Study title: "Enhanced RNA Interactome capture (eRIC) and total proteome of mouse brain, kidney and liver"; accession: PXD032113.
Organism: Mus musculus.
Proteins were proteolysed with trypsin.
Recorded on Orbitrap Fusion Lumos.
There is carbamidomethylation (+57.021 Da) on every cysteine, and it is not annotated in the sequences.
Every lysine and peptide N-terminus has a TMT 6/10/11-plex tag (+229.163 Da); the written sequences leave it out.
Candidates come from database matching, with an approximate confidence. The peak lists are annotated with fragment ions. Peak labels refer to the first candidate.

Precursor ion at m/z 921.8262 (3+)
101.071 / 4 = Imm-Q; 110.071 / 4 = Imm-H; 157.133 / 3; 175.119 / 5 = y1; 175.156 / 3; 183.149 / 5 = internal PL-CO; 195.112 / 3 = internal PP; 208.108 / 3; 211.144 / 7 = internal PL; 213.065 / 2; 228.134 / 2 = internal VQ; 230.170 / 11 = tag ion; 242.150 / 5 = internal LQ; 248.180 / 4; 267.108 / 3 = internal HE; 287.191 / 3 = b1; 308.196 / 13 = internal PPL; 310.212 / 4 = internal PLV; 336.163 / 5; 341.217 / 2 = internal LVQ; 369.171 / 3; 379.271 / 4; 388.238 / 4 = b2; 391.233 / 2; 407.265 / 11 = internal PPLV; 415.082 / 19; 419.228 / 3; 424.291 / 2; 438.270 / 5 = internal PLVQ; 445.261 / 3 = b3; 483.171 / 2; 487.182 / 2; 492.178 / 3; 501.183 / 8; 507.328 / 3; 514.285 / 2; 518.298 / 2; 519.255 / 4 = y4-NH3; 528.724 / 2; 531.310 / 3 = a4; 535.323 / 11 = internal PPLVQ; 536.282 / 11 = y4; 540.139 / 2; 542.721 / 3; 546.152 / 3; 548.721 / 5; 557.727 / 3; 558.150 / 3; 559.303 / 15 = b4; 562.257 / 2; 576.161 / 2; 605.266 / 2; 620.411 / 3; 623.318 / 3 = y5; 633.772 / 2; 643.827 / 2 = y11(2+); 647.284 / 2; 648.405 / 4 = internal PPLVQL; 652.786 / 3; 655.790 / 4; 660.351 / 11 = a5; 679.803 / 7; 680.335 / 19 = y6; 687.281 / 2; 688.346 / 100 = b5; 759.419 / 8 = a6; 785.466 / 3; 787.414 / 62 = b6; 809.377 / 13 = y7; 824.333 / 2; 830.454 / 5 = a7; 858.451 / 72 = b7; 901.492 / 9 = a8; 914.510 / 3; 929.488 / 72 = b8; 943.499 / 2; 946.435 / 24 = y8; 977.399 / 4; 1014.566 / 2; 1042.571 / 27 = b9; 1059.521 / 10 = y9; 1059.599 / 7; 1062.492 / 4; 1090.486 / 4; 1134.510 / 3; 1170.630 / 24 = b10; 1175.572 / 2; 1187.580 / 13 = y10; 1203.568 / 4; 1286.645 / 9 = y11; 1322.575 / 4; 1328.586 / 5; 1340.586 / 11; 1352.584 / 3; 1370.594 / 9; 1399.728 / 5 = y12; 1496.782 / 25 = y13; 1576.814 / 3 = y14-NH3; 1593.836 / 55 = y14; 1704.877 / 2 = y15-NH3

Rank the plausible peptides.
GTGNEVAALQPPLVQLHEGSPYTR (confident, 99%)

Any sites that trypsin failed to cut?
None were missed.

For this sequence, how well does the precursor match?
The expected m/z is 921.8258, making the error +0.5 ppm.

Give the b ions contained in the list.
b1, b2, b3, b4, b5, b6, b7, b8, b9 and b10.

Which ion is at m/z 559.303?
m/z 559.303 is labelled b4, which refers to the first 4 residues (GTGN), charge 1+.